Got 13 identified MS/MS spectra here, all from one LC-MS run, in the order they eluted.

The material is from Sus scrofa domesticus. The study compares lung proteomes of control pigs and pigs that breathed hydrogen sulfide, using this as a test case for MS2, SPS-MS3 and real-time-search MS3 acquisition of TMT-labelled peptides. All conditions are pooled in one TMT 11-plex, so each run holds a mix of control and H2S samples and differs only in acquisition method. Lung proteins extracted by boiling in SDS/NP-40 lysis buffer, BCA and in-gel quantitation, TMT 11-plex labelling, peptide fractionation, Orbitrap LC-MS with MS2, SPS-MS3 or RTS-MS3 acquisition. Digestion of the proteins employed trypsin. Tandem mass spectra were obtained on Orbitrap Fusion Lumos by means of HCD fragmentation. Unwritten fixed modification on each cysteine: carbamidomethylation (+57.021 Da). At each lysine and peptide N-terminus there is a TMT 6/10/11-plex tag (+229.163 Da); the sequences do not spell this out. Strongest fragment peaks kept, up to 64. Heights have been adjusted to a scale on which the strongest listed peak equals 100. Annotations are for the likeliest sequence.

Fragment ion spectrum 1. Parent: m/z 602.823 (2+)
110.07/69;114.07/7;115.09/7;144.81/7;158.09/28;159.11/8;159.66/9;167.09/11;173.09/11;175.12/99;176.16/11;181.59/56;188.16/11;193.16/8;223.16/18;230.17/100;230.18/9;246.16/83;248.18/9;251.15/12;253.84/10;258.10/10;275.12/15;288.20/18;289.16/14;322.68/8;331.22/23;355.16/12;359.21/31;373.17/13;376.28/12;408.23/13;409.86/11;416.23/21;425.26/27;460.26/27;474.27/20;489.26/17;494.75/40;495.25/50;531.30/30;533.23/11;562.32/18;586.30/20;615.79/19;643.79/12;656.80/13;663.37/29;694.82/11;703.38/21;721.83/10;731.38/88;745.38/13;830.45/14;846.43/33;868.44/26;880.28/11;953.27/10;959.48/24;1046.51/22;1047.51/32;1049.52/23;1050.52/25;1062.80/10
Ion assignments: 175.12 y1; 246.16 y2; 474.27 y4; 745.38 y7; 846.43 y8; 359.21 b1; 460.26 b2; 531.30 b3; 731.38 b5; 830.45 b6; 959.48 b7; 158.09 y1-NH3; 331.22 a1; 703.38 a5; 373.17 internal-TAAE; 230.17 whole tag
Shortlist:
- ETAAEVEAR: 0.99
Chemical formula: C47[13C]4H86N13[15N]O19
Theoretical neutral mass: 1203.6298 Da
Explained intensity: 43%

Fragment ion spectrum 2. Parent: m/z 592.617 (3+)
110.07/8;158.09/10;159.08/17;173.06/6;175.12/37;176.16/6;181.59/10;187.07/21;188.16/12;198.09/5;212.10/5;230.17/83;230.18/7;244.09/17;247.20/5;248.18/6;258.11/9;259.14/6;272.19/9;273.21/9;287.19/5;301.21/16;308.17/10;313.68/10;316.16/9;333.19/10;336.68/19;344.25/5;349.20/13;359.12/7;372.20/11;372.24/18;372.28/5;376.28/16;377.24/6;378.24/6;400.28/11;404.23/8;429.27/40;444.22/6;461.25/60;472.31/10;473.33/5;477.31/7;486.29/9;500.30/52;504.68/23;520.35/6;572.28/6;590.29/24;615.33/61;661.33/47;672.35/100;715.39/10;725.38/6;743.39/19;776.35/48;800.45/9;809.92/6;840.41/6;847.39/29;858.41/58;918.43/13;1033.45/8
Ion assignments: 175.12 y1; 333.19 y3; 404.23 y4; 461.25 y5; 590.29 y6; 661.33 y7; 776.35 y8; 847.39 y9; 918.43 y10; 1033.45 y11; 301.21 b1; 372.24 b2; 429.27 b3; 500.30 b4; 615.33 b5; 672.35 b6; 743.39 b7; 858.41 b8; 158.09 y1-NH3; 259.14 y2-NH3; 316.16 y3-NH3; 444.22 y5-NH3; 572.28 y6-H2O; 725.38 b7-H2O; 840.41 b8-H2O; 273.21 a1; 344.25 a2; 472.31 a4; 715.39 a7; 159.08 internal-GT; 173.06 internal-DG; 187.07 internal-AD; 244.09 internal-GAD; 258.11 internal-ADA; 359.12 internal-DGAD; 230.17 whole tag
Shortlist:
- AAGADGADAADAEGAGTR: 0.99
Chemical formula: C67[13C]4H115N22[15N]O30
Theoretical neutral mass: 1774.8285 Da
Explained intensity: 78%

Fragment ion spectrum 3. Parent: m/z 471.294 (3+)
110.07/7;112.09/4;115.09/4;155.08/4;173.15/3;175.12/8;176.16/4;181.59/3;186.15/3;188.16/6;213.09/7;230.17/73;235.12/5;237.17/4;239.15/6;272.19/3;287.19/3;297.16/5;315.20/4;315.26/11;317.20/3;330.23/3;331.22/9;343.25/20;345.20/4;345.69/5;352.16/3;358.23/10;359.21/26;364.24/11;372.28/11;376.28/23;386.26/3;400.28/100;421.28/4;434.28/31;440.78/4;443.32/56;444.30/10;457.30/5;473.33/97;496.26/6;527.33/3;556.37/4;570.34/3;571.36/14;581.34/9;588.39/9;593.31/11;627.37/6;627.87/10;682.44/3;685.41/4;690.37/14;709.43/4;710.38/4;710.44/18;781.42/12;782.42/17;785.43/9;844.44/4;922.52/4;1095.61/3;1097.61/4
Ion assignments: 376.28 y1; 473.33 y2; 237.17 y2 2+; 685.41 y4; 527.33 y7 2+; 359.21 b1; 571.36 b3; 364.24 b4 2+; 570.34 y3-H2O; 710.44 b4-NH3; 922.52 b6-NH3; 331.22 a1; 444.30 a2; 112.09 imm. R-NH3; 230.17 whole tag
Shortlist:
- EIVRPDPK: 0.99
Chemical formula: C58[13C]8H112N14[15N]2O17
Theoretical neutral mass: 1410.8600 Da
Explained intensity: 39%

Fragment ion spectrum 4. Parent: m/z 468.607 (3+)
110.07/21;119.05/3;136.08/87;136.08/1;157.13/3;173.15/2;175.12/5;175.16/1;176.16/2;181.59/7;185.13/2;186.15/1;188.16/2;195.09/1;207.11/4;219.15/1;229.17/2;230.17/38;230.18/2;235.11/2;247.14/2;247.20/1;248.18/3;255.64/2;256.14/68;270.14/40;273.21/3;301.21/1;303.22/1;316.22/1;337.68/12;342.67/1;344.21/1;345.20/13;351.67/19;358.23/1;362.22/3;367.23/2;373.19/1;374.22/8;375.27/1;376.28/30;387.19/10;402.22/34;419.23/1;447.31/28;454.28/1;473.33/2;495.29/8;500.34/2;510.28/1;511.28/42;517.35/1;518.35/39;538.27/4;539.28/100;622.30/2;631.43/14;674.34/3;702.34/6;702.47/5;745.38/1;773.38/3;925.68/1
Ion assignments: 376.28 y1; 447.31 y2; 518.35 y3; 631.43 y4; 316.22 y4 2+; 702.47 y5; 345.20 b1; 402.22 b2; 539.28 b3; 270.14 b3 2+; 702.34 b4; 351.67 b4 2+; 773.38 b5; 387.19 b5 2+; 500.34 y3-H2O; 342.67 b4-H2O 2+; 374.22 a2; 511.28 a3; 674.34 a4; 745.38 a5; 157.13 internal-AL-CO; 185.13 internal-AL; 195.09 internal-GH; 207.11 internal-YA-CO; 235.11 internal-YA; 419.23 internal-YALA; 110.07 imm. H; 136.08 imm. Y; 230.17 whole tag
Shortlist:
- DGHYALAAK: 0.99
Chemical formula: C58[13C]8H104N14[15N]2O17
Theoretical neutral mass: 1402.7974 Da
Explained intensity: 78%

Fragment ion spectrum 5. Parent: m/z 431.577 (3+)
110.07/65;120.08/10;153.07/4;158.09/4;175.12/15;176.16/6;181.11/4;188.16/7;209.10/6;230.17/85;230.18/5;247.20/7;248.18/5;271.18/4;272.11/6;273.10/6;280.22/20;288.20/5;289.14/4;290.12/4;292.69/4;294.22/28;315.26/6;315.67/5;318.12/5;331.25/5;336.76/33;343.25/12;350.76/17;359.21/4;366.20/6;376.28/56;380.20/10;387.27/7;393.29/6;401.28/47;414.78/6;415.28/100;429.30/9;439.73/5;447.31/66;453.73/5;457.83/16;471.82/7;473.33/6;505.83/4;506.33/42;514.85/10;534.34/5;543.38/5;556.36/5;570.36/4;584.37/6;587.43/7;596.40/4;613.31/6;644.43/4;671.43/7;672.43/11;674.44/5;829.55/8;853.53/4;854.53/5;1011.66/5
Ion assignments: 175.12 y1; 288.20 y2; 387.27 y3; 534.34 y4; 359.21 b1; 315.67 b3 2+; 380.20 b4 2+; 453.73 b5 2+; 158.09 y1-NH3; 271.18 y2-NH3; 613.31 b3-NH3; 120.08 imm. F; 230.17 whole tag
Shortlist:
- ERDEFVIR: 0.90
Chemical formula: C54[13C]4H94N15[15N]O17
Theoretical neutral mass: 1291.7087 Da
Explained intensity: 18%

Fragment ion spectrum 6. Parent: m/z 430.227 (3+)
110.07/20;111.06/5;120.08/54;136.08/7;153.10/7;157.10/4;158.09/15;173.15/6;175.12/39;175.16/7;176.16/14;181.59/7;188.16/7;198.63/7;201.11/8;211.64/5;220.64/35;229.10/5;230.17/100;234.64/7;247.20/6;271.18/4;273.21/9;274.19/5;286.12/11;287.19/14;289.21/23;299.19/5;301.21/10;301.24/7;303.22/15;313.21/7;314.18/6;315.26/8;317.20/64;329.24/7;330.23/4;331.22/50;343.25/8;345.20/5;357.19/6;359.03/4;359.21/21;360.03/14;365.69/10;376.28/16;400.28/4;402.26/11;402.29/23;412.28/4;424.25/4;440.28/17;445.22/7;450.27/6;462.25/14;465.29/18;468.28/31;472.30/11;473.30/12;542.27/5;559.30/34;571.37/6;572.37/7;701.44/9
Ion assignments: 175.12 y1; 274.19 y2; 462.25 y4; 559.30 y5; 331.22 b1; 468.28 b2; 234.64 b2 2+; 365.69 b4 2+; 158.09 y1-NH3; 314.18 y3-NH3; 445.22 y4-NH3; 542.27 y5-NH3; 450.27 b2-H2O; 303.22 a1; 440.28 a2; 286.12 internal-PMG; 110.07 imm. H; 120.08 imm. F; 230.17 whole tag
Shortlist:
- THFDPMGVR: 0.99
Chemical formula: C54[13C]4H90N15[15N]O15S
Theoretical neutral mass: 1287.6597 Da
Explained intensity: 49%

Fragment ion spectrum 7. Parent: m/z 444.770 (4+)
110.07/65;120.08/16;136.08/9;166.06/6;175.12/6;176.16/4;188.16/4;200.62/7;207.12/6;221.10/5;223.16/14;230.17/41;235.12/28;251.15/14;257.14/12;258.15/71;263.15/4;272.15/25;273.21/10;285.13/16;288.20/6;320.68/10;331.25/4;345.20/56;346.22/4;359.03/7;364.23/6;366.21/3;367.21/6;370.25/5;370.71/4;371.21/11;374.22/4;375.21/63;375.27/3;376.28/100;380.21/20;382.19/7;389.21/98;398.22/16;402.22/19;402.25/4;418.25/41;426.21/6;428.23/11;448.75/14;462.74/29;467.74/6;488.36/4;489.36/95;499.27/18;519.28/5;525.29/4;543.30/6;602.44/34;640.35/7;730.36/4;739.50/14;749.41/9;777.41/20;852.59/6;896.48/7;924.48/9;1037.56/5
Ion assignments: 376.28 y1; 489.36 y2; 602.44 y3; 739.50 y4; 370.25 y4 2+; 852.59 y5; 345.20 b1; 543.30 b3; 640.35 b4; 777.41 b5; 389.21 b5 2+; 924.48 b6; 462.74 b6 2+; 1037.56 b7; 519.28 b7 2+; 428.23 b2-H2O; 525.29 b3-H2O; 418.25 a2; 749.41 a5; 896.48 a6; 207.12 internal-PH-CO; 223.16 internal-LH-CO; 235.12 internal-PH; 251.15 internal-LH; 257.14 internal-HF-CO; 285.13 internal-HF; 364.23 internal-LHL; 382.19 internal-PHF; 398.22 internal-HFL; 110.07 imm. H; 120.08 imm. F; 230.17 whole tag
Shortlist:
- DTPPHFLHLLK: 0.99
Chemical formula: C79[13C]8H136N18[15N]2O19
Theoretical neutral mass: 1775.0500 Da
Explained intensity: 68%

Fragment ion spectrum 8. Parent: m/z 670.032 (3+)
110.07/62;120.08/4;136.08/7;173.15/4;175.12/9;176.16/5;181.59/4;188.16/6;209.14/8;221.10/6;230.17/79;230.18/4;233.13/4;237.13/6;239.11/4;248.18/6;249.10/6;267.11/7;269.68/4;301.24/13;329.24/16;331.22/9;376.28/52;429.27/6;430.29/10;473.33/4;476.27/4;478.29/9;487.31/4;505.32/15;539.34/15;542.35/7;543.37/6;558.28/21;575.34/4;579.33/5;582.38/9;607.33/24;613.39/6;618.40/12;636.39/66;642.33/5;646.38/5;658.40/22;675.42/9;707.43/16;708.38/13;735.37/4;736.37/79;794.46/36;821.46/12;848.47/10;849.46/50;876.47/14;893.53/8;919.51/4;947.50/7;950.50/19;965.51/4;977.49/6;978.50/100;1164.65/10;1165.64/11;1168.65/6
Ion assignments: 376.28 y1; 539.34 y2; 636.39 y3; 707.43 y4; 794.46 y5; 893.53 y6; 331.22 b1; 478.29 b2; 607.33 b3; 736.37 b4; 849.46 b5; 978.50 b6; 558.28 b7 2+; 735.37 b11 2+; 642.33 b9-H2O 2+; 579.33 a3; 708.38 a4; 821.46 a5; 950.50 a6; 209.14 internal-HV-CO; 237.13 internal-HV; 239.11 internal-EH-CO; 249.10 internal-EH-H2O; 267.11 internal-EH; 110.07 imm. H; 120.08 imm. F; 136.08 imm. Y; 230.17 whole tag
Shortlist:
- TFEELEHVSAPYK: 0.99
Chemical formula: C87[13C]8H144N18[15N]2O27
Theoretical neutral mass: 2007.0719 Da
Explained intensity: 73%

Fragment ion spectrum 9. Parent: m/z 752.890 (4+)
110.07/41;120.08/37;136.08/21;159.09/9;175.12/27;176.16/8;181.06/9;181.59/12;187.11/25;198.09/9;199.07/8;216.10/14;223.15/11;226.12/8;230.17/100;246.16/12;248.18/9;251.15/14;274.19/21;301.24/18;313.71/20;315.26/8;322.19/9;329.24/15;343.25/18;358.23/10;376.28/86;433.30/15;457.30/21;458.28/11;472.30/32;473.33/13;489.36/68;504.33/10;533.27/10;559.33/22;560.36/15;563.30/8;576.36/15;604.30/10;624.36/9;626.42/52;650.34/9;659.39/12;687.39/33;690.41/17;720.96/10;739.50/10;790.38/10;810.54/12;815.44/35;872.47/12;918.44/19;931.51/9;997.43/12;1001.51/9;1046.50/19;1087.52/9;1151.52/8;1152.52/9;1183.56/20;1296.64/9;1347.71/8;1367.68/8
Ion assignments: 175.12 y1; 246.16 y2; 533.27 y5; 604.30 y6; 790.38 y7; 918.44 y8; 1046.50 y9; 1183.56 y10; 1296.64 y11; 1367.68 y12; 343.25 b1; 472.30 b2; 559.33 b3; 687.39 b4; 815.44 b5; 872.47 b6; 315.26 a1; 659.39 a4; 322.19 internal-ALH; 110.07 imm. H; 159.09 imm. W; 230.17 whole tag
Shortlist:
- LESQQGQSQEALLALHQQWAGTEAR: 0.99
Chemical formula: C126[13C]4H207N38[15N]O43
Theoretical neutral mass: 3007.5315 Da
Explained intensity: 40%
Looks chimeric with: VSM[+15.9949]SSQNDGFFAIHLK, 3+, precursor 752.40. Ions: 376.28 y1; 489.36 y2; 563.30 b3; 626.42 y3; 650.34 b4; 739.50 y4; 810.54 y5; 1151.52 b9

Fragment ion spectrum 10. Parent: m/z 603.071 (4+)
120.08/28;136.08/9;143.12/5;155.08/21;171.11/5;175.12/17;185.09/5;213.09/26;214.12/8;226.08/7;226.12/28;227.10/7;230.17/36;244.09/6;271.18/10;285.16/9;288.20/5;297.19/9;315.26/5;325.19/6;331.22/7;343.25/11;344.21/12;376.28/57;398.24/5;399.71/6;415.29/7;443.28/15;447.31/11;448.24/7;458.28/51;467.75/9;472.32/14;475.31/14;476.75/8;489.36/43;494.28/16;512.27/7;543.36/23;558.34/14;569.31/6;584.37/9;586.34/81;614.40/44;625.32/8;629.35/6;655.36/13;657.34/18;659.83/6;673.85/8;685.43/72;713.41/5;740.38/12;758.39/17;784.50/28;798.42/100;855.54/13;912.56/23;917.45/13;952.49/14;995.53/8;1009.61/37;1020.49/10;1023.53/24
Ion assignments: 376.28 y1; 489.36 y2; 331.22 b1; 494.28 b2; 657.34 b3; 758.39 b4; 1020.49 b6; 740.38 b4-H2O; 629.35 a3; 120.08 imm. F; 136.08 imm. Y; 230.17 whole tag
Shortlist:
- TYYTFDSGTVAENEILK: 0.90
Chemical formula: C104[13C]8H171N21[15N]2O35
Theoretical neutral mass: 2408.2517 Da
Explained intensity: 22%
Looks chimeric with: LDQPDPGAVAAAAILR, 3+, precursor 603.01. Ions: 175.12 y1; 288.20 y2; 458.28 b2; 472.32 y4; 543.36 y5; 586.34 b3; 614.40 y6; 685.43 y7; 784.50 y8; 798.42 b5; 855.54 y9; 912.56 y10; 952.49 b7; 1009.61 y11; 1023.53 b8

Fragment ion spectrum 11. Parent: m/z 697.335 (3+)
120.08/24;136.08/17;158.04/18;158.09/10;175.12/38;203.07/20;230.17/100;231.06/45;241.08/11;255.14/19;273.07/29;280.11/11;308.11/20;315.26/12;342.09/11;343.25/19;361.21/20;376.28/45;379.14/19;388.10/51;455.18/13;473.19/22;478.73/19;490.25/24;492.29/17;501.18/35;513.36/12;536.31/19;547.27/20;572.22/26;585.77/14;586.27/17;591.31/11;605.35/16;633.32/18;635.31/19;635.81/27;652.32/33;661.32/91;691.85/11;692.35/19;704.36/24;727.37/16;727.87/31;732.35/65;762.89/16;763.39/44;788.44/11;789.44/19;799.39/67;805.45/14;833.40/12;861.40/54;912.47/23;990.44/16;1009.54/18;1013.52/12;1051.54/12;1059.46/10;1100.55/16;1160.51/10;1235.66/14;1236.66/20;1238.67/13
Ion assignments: 175.12 y1; 492.29 y4; 652.32 y5; 799.39 y6; 912.47 y7; 1013.52 y8; 1100.55 y9; 361.21 b1; 490.25 b2; 547.27 b3; 661.32 b4; 732.35 b5; 861.40 b6; 990.44 b7; 158.09 y1-NH3; 1059.46 b8-H2O; 1160.51 b9-H2O; 633.32 a4; 704.36 a5; 833.40 a6; 379.14 internal-CFA; 455.18 internal-FCF; 120.08 imm. F; 230.17 whole tag
Shortlist:
- MEGNAEESTLFCFAVR: 0.99
Chemical formula: C87[13C]4H141N22[15N]O29S2
Theoretical neutral mass: 2088.9812 Da
Explained intensity: 47%

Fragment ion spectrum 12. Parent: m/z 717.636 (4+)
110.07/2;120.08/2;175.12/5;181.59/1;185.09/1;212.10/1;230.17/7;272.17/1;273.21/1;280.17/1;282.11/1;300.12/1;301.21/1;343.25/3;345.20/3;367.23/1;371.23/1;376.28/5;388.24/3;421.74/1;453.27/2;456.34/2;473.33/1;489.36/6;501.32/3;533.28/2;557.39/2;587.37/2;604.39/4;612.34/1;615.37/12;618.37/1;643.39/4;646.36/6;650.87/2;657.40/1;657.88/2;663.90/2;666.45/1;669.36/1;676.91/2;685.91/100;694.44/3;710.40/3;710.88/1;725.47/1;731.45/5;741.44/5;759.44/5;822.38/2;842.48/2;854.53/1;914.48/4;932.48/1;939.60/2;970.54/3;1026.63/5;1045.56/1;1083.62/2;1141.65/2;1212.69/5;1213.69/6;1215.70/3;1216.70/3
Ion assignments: 376.28 y1; 489.36 y2; 604.39 y3; 741.44 y4; 371.23 y4 2+; 854.53 y5; 301.21 b1; 388.24 b2; 501.32 b3; 615.37 b4; 914.48 b7; 273.21 a1; 473.33 a3; 587.37 a4; 110.07 imm. H; 120.08 imm. F; 230.17 whole tag
Shortlist:
- ASLNPSDTPPSIVNEDFLHDLK: 0.90
Chemical formula: C122[13C]8H205N29[15N]2O41
Theoretical neutral mass: 2866.5118 Da
Explained intensity: 22%

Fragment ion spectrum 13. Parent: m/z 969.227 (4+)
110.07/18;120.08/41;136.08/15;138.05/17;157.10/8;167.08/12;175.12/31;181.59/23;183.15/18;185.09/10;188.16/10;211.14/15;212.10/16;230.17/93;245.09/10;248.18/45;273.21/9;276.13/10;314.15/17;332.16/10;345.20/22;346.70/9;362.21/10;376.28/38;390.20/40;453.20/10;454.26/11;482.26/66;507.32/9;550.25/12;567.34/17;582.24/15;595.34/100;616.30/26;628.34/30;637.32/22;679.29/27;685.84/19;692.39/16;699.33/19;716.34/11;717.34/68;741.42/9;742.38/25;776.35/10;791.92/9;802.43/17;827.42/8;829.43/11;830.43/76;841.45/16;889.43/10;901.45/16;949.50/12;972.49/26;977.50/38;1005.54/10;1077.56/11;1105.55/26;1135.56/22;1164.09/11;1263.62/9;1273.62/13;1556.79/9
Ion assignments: 175.12 y1; 628.34 y5; 741.42 y6; 901.45 y7; 972.49 y8; 1135.56 y9; 1263.62 y10; 345.20 b1; 482.26 b2; 595.34 b3; 692.39 b4; 346.70 b4 2+; 1273.62 b9; 637.32 b9 2+; 685.84 b10 2+; 742.38 b11 2+; 791.92 b12 2+; 362.21 y6-H2O 2+; 1556.79 y13-CH4SO; 454.26 a2; 567.34 a3; 453.20 internal-PPEE; 550.25 internal-PPPEE; 582.24 internal-PPEEE; 679.29 internal-PPPEEE; 110.07 imm. H; 136.08 imm. Y; 230.17 whole tag
Shortlist:
- DHLPPPEEEPLVLM[+15.9949]CGPPPM[+15.9949]IQYACLPNLER: 0.99
Chemical formula: C168[13C]4H270N41[15N]O51S4
Theoretical neutral mass: 3872.8813 Da
Explained intensity: 48%